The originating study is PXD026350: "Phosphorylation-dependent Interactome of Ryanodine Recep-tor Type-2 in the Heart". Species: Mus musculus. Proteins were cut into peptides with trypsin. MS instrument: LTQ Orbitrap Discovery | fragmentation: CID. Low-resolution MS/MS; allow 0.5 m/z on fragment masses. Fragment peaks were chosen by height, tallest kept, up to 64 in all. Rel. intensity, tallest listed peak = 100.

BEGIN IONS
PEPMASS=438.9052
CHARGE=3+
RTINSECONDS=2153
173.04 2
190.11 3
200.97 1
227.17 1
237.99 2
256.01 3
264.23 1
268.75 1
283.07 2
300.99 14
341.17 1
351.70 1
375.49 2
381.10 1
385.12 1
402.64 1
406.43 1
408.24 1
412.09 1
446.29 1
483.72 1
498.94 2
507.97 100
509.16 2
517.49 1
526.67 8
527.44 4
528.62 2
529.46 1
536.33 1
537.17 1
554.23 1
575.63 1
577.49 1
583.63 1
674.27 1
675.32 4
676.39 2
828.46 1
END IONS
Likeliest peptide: (cam)-DQPRPAFSAIR [35%]
Peak labels: y9++ 507.97 | b2 300.99 | b2-H2O 283.07